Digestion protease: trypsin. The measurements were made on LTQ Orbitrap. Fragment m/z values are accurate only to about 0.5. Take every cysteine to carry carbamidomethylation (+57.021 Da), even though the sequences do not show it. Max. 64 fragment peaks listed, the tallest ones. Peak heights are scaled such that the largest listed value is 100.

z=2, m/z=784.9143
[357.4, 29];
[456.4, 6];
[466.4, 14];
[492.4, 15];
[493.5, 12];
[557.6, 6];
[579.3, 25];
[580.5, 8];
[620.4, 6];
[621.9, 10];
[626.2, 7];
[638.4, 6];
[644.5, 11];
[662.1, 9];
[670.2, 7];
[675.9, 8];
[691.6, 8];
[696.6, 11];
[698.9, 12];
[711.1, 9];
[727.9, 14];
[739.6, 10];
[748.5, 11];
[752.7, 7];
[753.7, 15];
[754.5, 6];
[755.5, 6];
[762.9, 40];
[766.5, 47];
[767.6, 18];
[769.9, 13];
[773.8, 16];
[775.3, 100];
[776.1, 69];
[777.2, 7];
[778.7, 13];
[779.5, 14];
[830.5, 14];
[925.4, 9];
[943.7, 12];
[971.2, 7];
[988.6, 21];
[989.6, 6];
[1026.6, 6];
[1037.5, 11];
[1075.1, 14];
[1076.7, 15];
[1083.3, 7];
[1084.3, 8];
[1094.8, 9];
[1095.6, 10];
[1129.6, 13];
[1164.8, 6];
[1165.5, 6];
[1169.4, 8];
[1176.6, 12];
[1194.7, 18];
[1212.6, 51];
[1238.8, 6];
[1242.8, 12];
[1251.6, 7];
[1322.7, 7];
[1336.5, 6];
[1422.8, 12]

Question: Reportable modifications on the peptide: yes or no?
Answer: No, none to report.

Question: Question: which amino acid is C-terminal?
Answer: Lysine, i.e. K.

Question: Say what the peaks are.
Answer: {"357.4": "y3+", "456.4": "y4+", "557.6": "y5+", "644.5": "y6+", "830.5": "y8+", "943.7": "y9+", "1129.6": "y11+", "1242.8": "y12+", "621.9": "y12++", "626.2": "b5+", "925.4": "b8+", "1212.6": "b11+", "1422.8": "b13+", "1095.6": "b10-H2O+"}

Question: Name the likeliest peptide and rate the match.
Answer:
1) YYIGEIDASTVPLK: 99%

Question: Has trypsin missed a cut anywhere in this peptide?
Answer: There are none.

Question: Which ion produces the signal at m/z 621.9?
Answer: m/z 621.9 represents y12++, namely the last 12 residues (IGEIDASTVPLK), charge 2+.

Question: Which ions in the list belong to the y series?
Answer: y3, y4, y5, y6, y8, y9, y11 and y12.

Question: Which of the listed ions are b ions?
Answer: b5, b8, b11 and b13.